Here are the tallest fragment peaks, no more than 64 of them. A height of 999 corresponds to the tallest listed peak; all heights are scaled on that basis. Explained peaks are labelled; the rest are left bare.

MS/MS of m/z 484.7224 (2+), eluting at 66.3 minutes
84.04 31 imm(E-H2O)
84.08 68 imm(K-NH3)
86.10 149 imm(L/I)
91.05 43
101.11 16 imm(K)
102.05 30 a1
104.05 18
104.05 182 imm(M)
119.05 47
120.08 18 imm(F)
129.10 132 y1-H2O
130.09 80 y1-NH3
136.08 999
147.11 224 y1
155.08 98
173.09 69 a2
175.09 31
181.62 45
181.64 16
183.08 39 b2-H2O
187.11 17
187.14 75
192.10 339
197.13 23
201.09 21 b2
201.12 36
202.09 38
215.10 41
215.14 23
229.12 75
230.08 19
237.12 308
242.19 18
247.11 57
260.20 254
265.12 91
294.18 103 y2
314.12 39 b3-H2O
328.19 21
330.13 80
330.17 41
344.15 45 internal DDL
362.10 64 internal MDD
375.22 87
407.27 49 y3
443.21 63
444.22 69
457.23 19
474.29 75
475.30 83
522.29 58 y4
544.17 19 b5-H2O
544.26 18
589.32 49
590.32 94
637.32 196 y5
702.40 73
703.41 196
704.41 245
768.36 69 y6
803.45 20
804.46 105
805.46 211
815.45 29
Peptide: EAMDDLFK, very strong
Modifications: none
Error: -1.9 ppm
Intensity explained: 28%
Cleavages seen: 6 of 7
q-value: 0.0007
Order taken from the database: E1-A2

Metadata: The sample analysed here came from Arabidopsis thaliana. Experimental condition: genotype: DCS2 overexpression (YFP tag); treatment: immunoprecipitation bait DCS2 (YFP tag). Enzyme: trypsin. MS2 spectra: HCD, acquired on Orbitrap Fusion.